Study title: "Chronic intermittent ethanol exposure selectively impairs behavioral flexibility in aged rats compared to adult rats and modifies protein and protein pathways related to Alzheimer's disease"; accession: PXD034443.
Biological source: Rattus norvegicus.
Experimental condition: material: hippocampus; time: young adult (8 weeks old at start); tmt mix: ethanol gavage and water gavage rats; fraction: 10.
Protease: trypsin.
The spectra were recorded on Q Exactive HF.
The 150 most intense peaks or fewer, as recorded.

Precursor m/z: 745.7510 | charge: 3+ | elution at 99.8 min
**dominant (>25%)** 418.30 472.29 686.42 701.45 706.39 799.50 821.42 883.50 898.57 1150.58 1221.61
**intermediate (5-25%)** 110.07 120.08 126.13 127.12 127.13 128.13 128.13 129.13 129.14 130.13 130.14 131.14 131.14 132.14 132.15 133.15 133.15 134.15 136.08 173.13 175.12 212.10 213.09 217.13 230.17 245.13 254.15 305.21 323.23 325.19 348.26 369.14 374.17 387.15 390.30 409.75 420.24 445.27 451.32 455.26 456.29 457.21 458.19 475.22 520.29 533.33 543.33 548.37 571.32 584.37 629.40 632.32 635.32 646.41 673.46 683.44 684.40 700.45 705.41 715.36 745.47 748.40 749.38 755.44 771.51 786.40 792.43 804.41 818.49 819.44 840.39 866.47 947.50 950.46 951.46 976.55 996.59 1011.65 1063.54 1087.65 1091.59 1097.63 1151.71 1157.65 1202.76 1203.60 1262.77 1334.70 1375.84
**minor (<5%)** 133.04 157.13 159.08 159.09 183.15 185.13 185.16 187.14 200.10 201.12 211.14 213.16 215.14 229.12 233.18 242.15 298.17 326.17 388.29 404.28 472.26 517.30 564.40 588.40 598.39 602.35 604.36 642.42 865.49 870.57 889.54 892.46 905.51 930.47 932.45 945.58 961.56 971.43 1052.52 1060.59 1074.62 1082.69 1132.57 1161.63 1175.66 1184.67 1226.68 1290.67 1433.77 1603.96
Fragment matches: b4 = 701.45 | b1 = 418.30 | y8-CH4SO = 883.50 | imm F = 120.08 | reporter ion = 132.15 | reporter ion = 127.13 | reporter ion = 127.12 | y7-CH4SO = 755.44 | reporter ion = 129.14 | reporter ion = 126.13 | reporter ion = 128.13 | reporter ion = 130.14 | reporter ion = 131.14 | reporter ion = 133.15 | reporter ion = 129.13 | reporter ion = 133.15 | reporter ion = 128.13 | reporter ion = 131.14 | reporter ion = 132.14 | reporter ion = 134.15 | reporter ion = 130.13 | y8 = 947.50 | y1 = 175.12 | y7 = 819.44 | a4 = 673.46 | b4-H2O = 683.44 | y6-CH4SO = 684.40 | y6 = 748.40 | cleaved tag = 305.21 | y5-CH4SO = 571.32 | y10-CH4SO = 1097.63 | y9-CH4SO = 996.59 | a1 = 390.30 | y4-CH4SO = 456.29 | b3-H2O = 584.37 | y5 = 635.32 | b8-H2O = 1157.65 | y4 = 520.29 | y11-CH4SO = 1226.68 | b8 = 1175.66 | y11 = 1290.67 | y8-NH3 = 930.47 | y9 = 1060.59 | b7 = 1074.62 | b6 = 945.58 | y10 = 1161.63
Best candidate: (tmtpro)-LPSVPFETIQALDVVM(ox)R
Est. probability: 99%
Modifications: a TMTpro tag on the N-terminus and oxidation on M16 | Molecular formula: C95[13C]7H168N22[15N]2O29S | Mass error: +0.3 ppm | Intensity explained: 39% | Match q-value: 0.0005 | Measured neutral mass: 2234.231 Da